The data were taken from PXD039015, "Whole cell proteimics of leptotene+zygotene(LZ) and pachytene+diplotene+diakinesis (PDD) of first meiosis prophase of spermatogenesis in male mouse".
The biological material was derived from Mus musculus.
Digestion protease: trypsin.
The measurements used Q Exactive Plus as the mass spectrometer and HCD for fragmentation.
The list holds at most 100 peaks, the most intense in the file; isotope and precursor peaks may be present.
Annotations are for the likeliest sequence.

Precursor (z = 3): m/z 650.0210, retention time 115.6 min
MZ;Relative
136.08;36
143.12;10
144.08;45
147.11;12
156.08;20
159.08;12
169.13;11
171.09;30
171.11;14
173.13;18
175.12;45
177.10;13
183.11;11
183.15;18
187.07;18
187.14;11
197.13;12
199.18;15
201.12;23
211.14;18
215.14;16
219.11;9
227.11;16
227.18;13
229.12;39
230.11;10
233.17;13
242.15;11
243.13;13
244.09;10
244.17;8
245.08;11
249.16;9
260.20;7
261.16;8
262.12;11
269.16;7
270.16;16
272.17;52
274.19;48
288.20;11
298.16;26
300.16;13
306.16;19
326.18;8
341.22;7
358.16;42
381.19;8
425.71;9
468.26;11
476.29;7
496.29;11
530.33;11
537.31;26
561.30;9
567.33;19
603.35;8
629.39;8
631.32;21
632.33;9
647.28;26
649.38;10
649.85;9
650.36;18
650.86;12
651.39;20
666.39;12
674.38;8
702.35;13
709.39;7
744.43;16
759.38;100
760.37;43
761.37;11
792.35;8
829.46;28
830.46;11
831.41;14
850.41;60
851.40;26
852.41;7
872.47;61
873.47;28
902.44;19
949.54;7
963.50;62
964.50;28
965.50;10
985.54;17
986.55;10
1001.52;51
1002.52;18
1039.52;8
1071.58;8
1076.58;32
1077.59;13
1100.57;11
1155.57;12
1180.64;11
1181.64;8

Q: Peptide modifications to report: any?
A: Nope.

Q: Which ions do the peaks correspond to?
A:
759.38,y7
963.50,b9
872.47,y8
850.41,b8
274.19,y2
175.12,y1
760.37,y7 iso1
1076.58,b10
964.50,b9 iso1
873.47,y8 iso1
631.32,y5
183.15,a2
211.14,b2
985.54,y9
1077.59,b10 iso1
702.35,y6
761.37,y7 iso2
242.15,internal LGA
986.55,y9 iso1
965.50,b9 iso2
476.29,b5

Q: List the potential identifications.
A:
1. IPPPAMNEIILGANQDVR	confident, 99%